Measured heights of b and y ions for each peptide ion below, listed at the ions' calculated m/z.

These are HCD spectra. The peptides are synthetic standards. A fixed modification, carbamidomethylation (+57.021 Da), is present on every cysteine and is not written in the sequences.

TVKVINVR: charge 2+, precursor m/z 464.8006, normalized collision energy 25
175.12;0.03 y1
201.12;0.15 b2
274.19;0.01 y2
329.22;0.04 b3
364.74;1.00 y6++
377.74;0.01 b7++
388.23;0.06 y3
414.28;0.09 y7++
428.29;0.12 b4
501.31;0.33 y4
541.37;0.01 b5
600.38;0.50 y5
728.48;0.58 y6
754.48;0.01 b7

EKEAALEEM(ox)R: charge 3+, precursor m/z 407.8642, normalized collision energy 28
161.58;0.01 y2++
175.12;0.12 y1
226.10;0.01 y3++
265.13;0.02 b5++
290.62;0.02 y4++
321.68;0.01 b6++
322.15;0.21 y2
347.17;0.10 y5++
386.20;0.01 b7++
451.20;0.67 y3
458.22;0.06 b4
529.26;0.35 b5
546.77;0.01 y9++
580.24;1.00 y4
642.35;0.08 b6
693.32;0.12 y5
764.36;0.01 y6
771.39;0.01 b7

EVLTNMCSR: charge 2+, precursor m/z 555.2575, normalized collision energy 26
175.12;0.06 y1
229.12;0.41 b2
262.15;0.09 y2
334.14;0.05 y5++
342.20;0.06 b3
384.66;0.11 y6++
422.18;0.25 y3
441.20;0.20 y7++
443.25;0.02 b4
553.22;0.34 y4
667.27;0.73 y5
768.31;1.00 y6
881.40;0.80 y7
980.47;0.01 y8

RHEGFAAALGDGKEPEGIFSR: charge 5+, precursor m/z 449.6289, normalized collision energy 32
175.12;0.17 y1
205.11;0.07 y3++
212.11;0.01 b3++
240.62;0.03 b4++
261.66;0.02 y4++
262.15;0.22 y2
294.17;0.04 b2
314.15;0.31 b5++
349.67;0.99 b6++
385.19;1.00 b7++
403.21;0.02 y7++
409.22;0.84 y3
420.71;0.36 b8++
423.21;0.04 b3
477.25;0.02 b9++
480.23;0.09 b4
522.30;0.06 y4
531.78;0.01 y9++
560.29;0.07 y10++
579.32;0.30 y5
617.81;0.03 y11++
627.30;0.20 b5
646.32;0.16 y12++
698.34;0.32 b6
702.86;0.01 y13++
708.37;0.03 y6
720.35;0.05 b14++
769.37;0.36 b7
805.42;0.67 y7
840.41;0.27 b8
861.91;0.01 b17++
934.46;0.17 y8
953.50;0.02 b9
1125.54;0.01 b11

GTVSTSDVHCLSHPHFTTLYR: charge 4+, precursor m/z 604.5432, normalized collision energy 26
159.08;0.06 b2
175.12;0.01 y1
258.14;0.01 b3
517.77;0.12 y8++
556.94;0.02 y13+++
586.30;0.01 y9++
589.96;0.08 y14+++
628.31;0.03 y15+++
657.32;0.12 y16+++
691.00;0.28 y17+++
720.01;1.00 y18+++
747.35;0.01 b8
753.03;0.41 y19+++
766.38;0.07 y12++
800.43;0.03 y6
834.91;0.08 y13++
884.44;0.02 y14++
941.95;0.01 y15++
985.47;0.03 y16++
1034.54;0.01 y8

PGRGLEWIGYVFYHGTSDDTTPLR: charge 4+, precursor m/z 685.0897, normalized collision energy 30
155.08;0.01 b2
175.12;0.08 y1
193.13;0.02 y3++
288.20;0.01 y2
305.67;0.10 b6++
311.18;0.03 b3
385.26;0.14 y3
398.71;0.53 b7++
455.25;0.17 b8++
481.29;0.04 b5
483.76;0.12 b9++
486.30;0.07 y4
565.29;0.07 b10++
587.35;0.13 y5
591.28;0.03 y15+++
600.29;0.27 y11++
610.33;0.38 b6
614.83;0.03 b11++
681.82;0.11 y12++
702.38;0.09 y6
755.35;0.29 y13++
796.41;0.77 b7
804.89;0.25 y14++
817.41;0.03 y7
886.42;0.17 y15++
904.44;0.07 y8
909.49;0.09 b8
914.93;1.00 y16++
966.52;0.10 b9
971.47;0.11 y17++
1005.48;0.05 y9
1018.49;0.02 b18++
1062.51;0.25 y10
1064.51;0.05 y18++
1076.00;0.02 b19++
1129.58;0.04 b10
1199.57;0.14 y11
1362.63;0.04 y12
1509.70;0.01 y13